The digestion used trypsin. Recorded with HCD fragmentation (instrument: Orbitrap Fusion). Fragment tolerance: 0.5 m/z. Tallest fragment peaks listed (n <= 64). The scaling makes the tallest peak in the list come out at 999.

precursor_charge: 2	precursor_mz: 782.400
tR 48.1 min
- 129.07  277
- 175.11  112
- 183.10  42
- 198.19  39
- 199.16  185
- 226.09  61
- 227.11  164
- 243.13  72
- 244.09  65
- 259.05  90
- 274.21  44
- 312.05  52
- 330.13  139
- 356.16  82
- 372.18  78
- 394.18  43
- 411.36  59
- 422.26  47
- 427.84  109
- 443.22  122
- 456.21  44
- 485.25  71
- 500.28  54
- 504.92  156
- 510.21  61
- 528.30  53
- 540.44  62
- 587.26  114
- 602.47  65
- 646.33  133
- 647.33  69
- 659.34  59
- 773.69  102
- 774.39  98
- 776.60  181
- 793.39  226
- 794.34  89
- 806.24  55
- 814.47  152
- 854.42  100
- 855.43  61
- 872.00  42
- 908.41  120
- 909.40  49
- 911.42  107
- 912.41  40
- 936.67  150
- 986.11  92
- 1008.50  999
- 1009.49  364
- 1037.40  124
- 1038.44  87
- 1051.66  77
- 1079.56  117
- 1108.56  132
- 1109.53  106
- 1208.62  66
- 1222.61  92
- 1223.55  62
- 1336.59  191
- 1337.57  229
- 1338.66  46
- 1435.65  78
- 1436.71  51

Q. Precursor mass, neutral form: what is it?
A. 1562.785 Da, the result of (m/z minus 1.00728) times 2.

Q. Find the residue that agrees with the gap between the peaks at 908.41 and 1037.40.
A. A gap of 128.99 fits glutamate (E), residue mass 129.04.

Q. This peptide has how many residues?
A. It contains 13 residues.

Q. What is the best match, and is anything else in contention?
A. KVNNAEDFPNLFR
Confidence: secure, 99%

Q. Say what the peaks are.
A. y(1) at 175.11, y(5) at 646.33, y(6) at 793.39, y(7) at 908.41, y(8) at 1037.40, y(9) at 1108.56, y(10) at 1222.61, y(11) at 1336.59, y(12) at 1435.65, b(4) at 456.21, b(5)-NH3 at 510.21, p-H2O^2 at 773.69, y(5) iso1 at 647.33, y(6) iso1 at 794.34, y(7) iso1 at 909.40, y(8) iso1 at 1038.44, y(9) iso1 at 1109.53, y(10) iso1 at 1223.55, y(12) iso1 at 1436.71

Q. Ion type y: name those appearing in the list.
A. y1, y5, y6, y7, y8, y9, y10, y11 and y12.

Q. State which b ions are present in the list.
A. b4.